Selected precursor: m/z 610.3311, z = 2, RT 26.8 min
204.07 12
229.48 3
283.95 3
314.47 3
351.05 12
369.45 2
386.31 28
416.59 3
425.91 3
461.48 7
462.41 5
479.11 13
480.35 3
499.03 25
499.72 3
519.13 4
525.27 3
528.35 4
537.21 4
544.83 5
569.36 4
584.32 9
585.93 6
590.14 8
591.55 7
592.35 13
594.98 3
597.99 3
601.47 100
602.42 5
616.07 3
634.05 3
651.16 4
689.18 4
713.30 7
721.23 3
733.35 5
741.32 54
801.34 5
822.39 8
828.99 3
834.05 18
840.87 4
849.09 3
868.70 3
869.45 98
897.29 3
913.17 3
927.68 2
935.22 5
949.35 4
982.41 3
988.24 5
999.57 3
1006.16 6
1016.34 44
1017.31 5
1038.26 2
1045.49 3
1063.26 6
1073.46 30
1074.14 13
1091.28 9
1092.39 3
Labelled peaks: {"204.07": "y2 +GK", "351.05": "y3 +F", "479.11": "y4 +Q", "721.23": "y6 +IE", "834.05": "y7 +L", "949.35": "y8 +D", "1063.26": "y9 +N", "386.31": "b3 +RND", "499.03": "b4 +L", "741.32": "b6 +IE", "869.45": "b7 +Q", "1016.34": "b8 +F", "1073.46": "b9 +G", "590.14": "y5-H2O", "584.32": "a5", "713.30": "a6", "601.47": "prec-H2O 2+", "1017.31": "b8 isotope"}
Peptide matches:
- RNDLIEQFGK, probability 99%
Modifications: none
Calculated monoisotopic mass: 1218.6357 Da
Explained intensity: 70%
Cleavages seen: 8 of 9
Organism: Trichococcus patagoniensis
Observed mass: 1218.648 Da

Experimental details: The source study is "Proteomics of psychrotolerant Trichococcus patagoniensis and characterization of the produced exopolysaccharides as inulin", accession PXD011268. The biological source of the sample is Trichococcus patagoniensis. Conditions of this sample: strain: DSM 18806T; material: cells; treatment: growth at 30 °C; extract: French press lysate, in-gel tryptic digest; fraction: gel slice a. Digestion: trypsin. Acquisition: CID on LTQ Orbitrap. MS2 resolution: low (0.5 m/z tolerance).